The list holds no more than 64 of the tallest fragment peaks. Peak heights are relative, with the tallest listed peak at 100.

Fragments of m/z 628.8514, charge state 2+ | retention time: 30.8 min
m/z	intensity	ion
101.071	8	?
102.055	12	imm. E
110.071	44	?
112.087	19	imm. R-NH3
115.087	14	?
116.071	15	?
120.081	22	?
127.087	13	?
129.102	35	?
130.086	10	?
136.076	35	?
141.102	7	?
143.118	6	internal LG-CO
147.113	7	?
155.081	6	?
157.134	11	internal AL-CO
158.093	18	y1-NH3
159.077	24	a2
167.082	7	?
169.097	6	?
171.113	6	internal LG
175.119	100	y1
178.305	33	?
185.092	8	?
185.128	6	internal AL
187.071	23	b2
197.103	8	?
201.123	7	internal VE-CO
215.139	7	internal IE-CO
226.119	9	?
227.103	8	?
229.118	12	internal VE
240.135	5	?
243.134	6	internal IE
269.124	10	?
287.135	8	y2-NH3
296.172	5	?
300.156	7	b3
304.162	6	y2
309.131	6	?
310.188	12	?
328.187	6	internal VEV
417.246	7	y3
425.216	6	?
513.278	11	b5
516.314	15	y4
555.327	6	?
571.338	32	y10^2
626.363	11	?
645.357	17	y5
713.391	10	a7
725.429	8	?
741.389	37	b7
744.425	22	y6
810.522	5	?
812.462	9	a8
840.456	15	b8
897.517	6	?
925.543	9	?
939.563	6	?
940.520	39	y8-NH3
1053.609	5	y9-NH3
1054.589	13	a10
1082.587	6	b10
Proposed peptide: DALGRVEVIER
Confidence: confident, 99%
PTMs: none
Chemical formula: C53H93N17O18
Precursor error: -0.2 ppm
Backbone bonds with an ion: 9 of 10
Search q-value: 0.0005
Protein: Laminin subunit gamma-1 (O3P69_006102, A0AAW0U5X4)
Organism: Scylla paramamosain
Precursor neutral mass: 1255.688 Da

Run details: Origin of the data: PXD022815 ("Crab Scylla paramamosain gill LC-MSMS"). Sample organism: Scylla paramamosain. The proteins had been digested by trypsin. The fragmentation method was HCD, and the measurements were made on Orbitrap Fusion Lumos.